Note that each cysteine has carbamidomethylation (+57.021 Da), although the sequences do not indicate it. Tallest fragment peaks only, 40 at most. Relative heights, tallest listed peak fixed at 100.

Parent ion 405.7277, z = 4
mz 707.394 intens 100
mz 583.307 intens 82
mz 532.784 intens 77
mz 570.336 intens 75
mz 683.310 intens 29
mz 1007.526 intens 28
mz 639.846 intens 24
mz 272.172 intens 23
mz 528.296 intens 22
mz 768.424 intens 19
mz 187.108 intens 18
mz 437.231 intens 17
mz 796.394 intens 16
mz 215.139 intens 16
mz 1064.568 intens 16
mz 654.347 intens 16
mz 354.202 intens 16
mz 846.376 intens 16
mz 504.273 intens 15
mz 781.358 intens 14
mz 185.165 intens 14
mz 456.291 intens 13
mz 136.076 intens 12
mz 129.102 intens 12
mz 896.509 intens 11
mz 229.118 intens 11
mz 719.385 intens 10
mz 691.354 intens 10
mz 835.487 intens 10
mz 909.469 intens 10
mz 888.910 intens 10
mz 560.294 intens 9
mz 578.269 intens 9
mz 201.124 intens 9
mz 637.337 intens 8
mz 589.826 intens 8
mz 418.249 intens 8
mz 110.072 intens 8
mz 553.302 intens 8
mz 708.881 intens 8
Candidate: LVELTGGDKHNAIPR - confident
Molecular formula: C70H118N22O22; Theoretical neutral mass: 1618.8791 Da; Error: +1.6 ppm; Cleavages seen: 9 of 14; Precursor neutral mass: 1618.882 Da; Residues the ladder does not order: L1-E3, G7-D8, A12-I13, P14-R15
Peak annotations: 272.172 y2 | 456.291 y4 | 570.336 y5 | 707.394 y6 | 354.202 y6^2+ | 835.487 y7 | 418.249 y7^2+ | 1007.526 y9 | 504.273 y9^2+ | 1064.568 y10 | 532.784 y10^2+ | 583.307 y11^2+ | 639.846 y12^2+ | 553.302 y5-NH3 | 185.165 a2 | 201.124 int VE-CO | 215.139 int LT | 229.118 int VE | 110.072 H immonium

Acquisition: The specimen is from Polytomella sp. SAG 198.80. The proteins were cleaved with trypsin. The mass spectrometer was Q Exactive HF.